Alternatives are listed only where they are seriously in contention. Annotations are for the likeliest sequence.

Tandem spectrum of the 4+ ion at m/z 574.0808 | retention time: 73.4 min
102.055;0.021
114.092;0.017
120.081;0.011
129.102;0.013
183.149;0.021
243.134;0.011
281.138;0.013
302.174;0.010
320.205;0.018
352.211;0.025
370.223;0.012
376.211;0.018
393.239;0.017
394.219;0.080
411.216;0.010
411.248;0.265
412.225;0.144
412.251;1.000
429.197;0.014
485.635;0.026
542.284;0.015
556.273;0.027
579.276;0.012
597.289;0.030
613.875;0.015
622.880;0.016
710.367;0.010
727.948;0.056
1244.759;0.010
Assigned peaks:
m/z 102.06: imm E
m/z 129.10: y1-H2O
m/z 485.64: y13^3
m/z 579.28: b6-H2O
m/z 597.29: b6
m/z 613.88: y11-H2O^2
m/z 622.88: y11^2
m/z 710.37: b7
m/z 727.95: y13^2
m/z 1244.76: y11
Rank 1: PAPTTEIEPIEAQSLKKLSLK
Match confidence: weak
Precursor neutral mass: 2292.294 Da

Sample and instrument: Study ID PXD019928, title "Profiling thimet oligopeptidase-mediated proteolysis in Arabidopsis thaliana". The analysed material came from Arabidopsis thaliana. Recorded for this sample: strain: Col-0; material: leaf (rosette); time: 6 weeks; extract: TCA/acetone extract, SCX peptide enrichment. Enzyme: trypsin. Measured on Q Exactive HF-X.